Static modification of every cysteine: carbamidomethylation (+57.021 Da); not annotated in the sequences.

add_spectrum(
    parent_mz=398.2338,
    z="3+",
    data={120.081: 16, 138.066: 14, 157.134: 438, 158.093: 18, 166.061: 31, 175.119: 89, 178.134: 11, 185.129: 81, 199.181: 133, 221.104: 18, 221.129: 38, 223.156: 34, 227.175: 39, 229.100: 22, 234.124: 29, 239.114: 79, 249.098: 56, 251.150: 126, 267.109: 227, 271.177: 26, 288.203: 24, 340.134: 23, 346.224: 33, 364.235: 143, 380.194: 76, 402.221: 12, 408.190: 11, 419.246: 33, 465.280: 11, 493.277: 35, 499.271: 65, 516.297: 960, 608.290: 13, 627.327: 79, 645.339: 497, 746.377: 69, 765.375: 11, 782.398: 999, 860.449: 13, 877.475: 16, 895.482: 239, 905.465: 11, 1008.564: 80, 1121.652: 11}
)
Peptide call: ALLLHEPMLR - 0.99
PTMs: none
Molecular formula: C54H93N15O13S
Calculated mass: 1191.6798 Da
Mass error: -0.2 ppm
Cleavages seen: 9 of 9
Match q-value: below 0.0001
Neutral mass: 1191.680 Da
Residues the ladder does not order: none
Fragment assignments: 157.134 (a2) | 158.093 (y1-17) | 175.119 (y1) | 185.129 (b2) | 199.181 (int. LL-28) | 223.156 (int. LH-28) | 227.175 (int. LL) | 229.100 (int. PM) | 239.114 (int. HE-28) | 249.098 (int. HE-18) | 251.150 (int. LH) | 267.109 (int. HE) | 271.177 (y2-17) | 288.203 (y2) | 364.235 (int. LLH) | 380.194 (int. LHE) | 402.221 (y3-17) | 419.246 (y3) | 493.277 (int. LLHE) | 499.271 (y4-17) | 516.297 (y4) | 627.327 (y5-18) | 645.339 (y5) | 765.375 (y6-17) | 782.398 (y6) | 877.475 (y7-18) | 895.482 (y7) | 1008.564 (y8) | 1121.652 (y9)

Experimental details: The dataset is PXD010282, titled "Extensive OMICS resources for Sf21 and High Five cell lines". The study's record names Spodoptera frugiperda and Trichoplusia ni. The sample: strain: High Five; material: cells; extract: tryptic peptides, high pH reversed-phase prefractionated; method: MaxQuant Andromeda peak list, HCD FTMS. Digested with trypsin. Processing: isotope clusters collapsed and converted to charge 1; other peaks left as measured.